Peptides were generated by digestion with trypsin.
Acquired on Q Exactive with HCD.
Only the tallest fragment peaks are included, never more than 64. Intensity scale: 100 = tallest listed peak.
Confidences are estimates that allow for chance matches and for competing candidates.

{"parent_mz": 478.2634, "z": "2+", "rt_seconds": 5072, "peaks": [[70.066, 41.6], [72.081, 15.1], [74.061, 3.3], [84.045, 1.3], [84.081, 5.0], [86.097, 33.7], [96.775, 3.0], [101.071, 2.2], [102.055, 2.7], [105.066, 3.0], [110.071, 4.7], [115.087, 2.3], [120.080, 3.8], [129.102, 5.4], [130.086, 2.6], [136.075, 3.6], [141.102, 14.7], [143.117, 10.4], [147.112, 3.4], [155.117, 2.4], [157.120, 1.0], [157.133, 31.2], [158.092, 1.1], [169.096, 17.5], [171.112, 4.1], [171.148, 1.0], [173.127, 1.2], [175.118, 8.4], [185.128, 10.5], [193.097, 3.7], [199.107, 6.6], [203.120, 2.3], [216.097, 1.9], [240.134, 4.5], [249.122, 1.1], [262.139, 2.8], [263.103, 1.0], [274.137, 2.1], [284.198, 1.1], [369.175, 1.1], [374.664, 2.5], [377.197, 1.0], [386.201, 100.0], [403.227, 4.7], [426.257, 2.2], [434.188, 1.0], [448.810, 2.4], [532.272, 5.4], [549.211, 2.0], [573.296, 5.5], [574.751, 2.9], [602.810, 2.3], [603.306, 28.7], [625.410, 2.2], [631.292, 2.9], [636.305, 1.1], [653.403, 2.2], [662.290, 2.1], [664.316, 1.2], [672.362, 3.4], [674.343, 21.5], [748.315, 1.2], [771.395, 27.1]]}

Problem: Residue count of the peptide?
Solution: 9 residues in total.

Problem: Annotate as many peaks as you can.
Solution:
175.12,y1+ +R
403.23,y3+ +VE
532.27,y4+ +E
603.31,y5+ +A
674.34,y6+ +A
771.40,y7+ +P
386.20,y7++
185.13,b2+ +AI
158.09,y1-NH3+
377.20,y7-H2O++
157.13,a2+
141.10,PA-CO internal
169.10,PA internal
240.13,PAA internal
369.18,PAAE internal
70.07,P immonium
72.08,V immonium
84.05,E-H2O immonium
86.10,L/I immonium
102.06,E immonium

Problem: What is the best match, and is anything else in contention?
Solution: AIPAAEVER, very high, 99%

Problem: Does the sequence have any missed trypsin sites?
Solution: Missed cleavages: none.